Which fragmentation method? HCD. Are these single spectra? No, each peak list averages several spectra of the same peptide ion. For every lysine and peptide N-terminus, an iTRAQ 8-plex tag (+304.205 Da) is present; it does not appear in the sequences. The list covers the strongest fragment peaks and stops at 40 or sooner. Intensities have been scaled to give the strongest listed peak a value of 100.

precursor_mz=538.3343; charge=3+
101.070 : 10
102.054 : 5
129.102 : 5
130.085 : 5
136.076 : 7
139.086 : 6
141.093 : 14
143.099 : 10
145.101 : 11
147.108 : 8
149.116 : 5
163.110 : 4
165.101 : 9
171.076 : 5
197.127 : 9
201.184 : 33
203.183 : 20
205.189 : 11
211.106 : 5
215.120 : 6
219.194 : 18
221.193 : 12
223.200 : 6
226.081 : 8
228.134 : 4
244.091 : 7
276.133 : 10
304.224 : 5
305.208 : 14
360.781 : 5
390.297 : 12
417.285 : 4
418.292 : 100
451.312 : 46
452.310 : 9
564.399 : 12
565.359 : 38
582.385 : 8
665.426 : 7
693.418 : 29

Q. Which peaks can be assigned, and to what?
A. y1 +K at 451.312; y2 +L at 564.399; b1 +L at 418.292; b2 +F at 565.359; b3 +Q at 693.418; a1 at 390.297; a3 at 665.426; internal NE-18 at 226.081; internal LN at 228.134; internal NE at 244.091; internal FQ at 276.133; Imm-Q at 101.070; Imm-E at 102.054; whole tag at 305.208; y1 M+1 at 452.310

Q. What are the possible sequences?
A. {"LFQLNELK": "confident, 99%"}

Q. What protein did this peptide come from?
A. D-glycerate 3-kinase, chloroplastic (GLYK, Q944I4), residues 162 to 169.

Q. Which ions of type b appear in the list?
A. b1, b2 and b3.